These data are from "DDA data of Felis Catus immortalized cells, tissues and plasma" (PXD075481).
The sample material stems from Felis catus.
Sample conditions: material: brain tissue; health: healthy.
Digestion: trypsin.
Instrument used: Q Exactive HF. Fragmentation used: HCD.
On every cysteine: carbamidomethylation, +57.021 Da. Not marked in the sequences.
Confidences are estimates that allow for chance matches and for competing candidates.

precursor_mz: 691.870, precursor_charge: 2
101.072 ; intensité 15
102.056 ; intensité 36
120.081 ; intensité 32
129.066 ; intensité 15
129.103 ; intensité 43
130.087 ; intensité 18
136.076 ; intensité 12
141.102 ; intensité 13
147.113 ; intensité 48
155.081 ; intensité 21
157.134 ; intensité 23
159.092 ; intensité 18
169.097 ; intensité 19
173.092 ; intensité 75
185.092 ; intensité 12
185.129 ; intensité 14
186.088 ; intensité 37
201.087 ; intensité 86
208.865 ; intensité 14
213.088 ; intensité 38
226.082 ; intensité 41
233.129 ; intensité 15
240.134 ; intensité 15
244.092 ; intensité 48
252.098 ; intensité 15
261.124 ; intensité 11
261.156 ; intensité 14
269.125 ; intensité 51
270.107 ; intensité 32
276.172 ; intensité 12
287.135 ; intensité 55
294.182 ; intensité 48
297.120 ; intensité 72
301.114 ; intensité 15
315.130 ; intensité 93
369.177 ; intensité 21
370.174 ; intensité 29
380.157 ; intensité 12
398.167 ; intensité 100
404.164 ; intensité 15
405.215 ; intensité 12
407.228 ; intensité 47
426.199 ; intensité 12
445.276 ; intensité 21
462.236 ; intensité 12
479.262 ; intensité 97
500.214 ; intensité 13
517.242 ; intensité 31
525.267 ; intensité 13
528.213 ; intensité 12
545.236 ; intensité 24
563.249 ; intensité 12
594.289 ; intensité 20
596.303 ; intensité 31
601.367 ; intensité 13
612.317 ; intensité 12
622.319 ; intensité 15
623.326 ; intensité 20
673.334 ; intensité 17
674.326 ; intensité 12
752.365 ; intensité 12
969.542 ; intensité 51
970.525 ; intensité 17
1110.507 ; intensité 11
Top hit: ENAVPAAEGVAINK - 0.99
Elemental formula: C59H99N17O21
Calculated monoisotopic mass: 1381.7201 Da
Bonds covered: 7 of 13
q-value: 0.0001
Protein: TSC22 domain family protein 1 (TSC22D1, A0ABI7XXF8)
Protein positions: 434-447
Ion assignments: a1 (102.056), y1-H2O (129.103), y1-NH3 (130.087), y1 (147.113), b2-H2O (226.082), int. PAA (240.134), b2 (244.092), y2 (261.156), a3 (287.135), b3-H2O (297.120), b3 (315.130), int. PAAE (369.177), int. PAAEG (426.199), y4 (445.276), int. PAAEGV (525.267), y6 (601.367), y10 (969.542)